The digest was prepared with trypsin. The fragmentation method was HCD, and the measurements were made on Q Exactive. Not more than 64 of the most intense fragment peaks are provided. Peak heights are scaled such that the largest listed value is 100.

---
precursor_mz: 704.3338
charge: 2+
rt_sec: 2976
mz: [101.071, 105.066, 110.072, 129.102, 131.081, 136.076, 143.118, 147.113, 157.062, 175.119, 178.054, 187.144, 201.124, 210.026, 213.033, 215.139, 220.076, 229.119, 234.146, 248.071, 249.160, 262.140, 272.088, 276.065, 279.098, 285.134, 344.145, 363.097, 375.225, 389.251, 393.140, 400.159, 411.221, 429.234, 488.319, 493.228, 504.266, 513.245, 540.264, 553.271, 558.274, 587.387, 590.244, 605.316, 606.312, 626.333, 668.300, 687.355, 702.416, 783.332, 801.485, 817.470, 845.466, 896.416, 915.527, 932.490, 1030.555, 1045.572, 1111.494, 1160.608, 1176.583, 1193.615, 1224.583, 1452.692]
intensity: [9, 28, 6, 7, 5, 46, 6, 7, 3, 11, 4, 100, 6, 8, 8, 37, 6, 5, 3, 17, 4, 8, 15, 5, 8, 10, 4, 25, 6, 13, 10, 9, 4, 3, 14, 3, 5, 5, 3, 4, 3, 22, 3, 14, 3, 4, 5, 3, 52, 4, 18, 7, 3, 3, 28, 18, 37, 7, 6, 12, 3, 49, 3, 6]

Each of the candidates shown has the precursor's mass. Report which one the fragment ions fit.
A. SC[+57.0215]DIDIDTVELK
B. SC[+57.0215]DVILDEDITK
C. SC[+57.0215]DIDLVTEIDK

Answer: C
Number of matched b and y ions: 7 for A, 6 for B and 11 for C.

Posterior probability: 99%
Fragment ions: y1-H2O (129.102) | y1 (147.113) | a2 (220.076) | b2 (248.071) | y2 (262.140) | b3 (363.097) | y3 (375.225) | y4 (504.266) | y5 (605.316) | y6-NH3 (687.355) | y7 (817.470) | y8 (932.490) | y9 (1045.572) | y10 (1160.608)
Probable second peptide in the scan: TLYDNVDVVTIR [z=2] - y1 (175.119) | b2 (215.139) | y3 (389.251) | y4 (488.319) | b4 (493.228) | y5 (587.387) | y6 (702.416) | y7 (801.485) | y8 (915.527) | y9 (1030.555) | y10 (1193.615)